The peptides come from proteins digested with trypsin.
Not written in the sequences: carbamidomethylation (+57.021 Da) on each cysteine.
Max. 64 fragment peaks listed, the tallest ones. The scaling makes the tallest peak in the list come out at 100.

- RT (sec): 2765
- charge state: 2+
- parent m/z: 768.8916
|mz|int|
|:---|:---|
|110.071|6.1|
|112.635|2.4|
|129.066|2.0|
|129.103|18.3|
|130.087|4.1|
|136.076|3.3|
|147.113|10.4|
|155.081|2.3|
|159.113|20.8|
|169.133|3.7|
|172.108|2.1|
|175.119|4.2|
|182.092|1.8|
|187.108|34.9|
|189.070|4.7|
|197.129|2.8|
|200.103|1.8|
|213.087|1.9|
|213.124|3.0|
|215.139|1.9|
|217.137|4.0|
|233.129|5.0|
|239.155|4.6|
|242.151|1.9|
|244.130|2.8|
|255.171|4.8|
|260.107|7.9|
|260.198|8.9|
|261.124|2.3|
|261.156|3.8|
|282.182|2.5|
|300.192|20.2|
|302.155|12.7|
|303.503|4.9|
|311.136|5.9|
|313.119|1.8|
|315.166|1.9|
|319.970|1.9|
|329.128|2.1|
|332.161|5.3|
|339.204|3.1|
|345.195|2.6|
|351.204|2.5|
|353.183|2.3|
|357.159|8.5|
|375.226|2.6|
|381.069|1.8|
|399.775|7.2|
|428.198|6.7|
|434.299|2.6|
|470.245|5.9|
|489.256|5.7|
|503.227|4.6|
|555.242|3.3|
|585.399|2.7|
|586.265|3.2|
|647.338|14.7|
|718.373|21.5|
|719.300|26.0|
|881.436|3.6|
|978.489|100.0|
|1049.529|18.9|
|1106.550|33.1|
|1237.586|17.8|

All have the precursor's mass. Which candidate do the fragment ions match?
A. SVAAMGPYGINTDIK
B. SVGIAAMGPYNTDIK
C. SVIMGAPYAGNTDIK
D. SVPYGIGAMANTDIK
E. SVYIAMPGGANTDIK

The answer is C. The b and y ions that match come to 4 for A, 6 for B, 12 for C, 4 for D and 5 for E.

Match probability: 0.99
Annotation: y1 at 147.113; y2 at 260.198; y3 at 375.226; y6 at 647.338; y7 at 718.373; y8 at 881.436; y9 at 978.489; y10 at 1049.529; y11 at 1106.550; y12 at 1237.586; b2 at 187.108; b3 at 300.192; y1-H2O at 129.103; y1-NH3 at 130.087; b3-H2O at 282.182; b5-H2O at 470.245; a2 at 159.113; GA internal at 129.066; MG internal at 189.070; PY-CO internal at 233.129; MGA internal at 260.107; PY internal at 261.124; IMG internal at 302.155; APY internal at 332.161; MGAP internal at 357.159; PYAGN internal at 503.227; imm Y at 136.076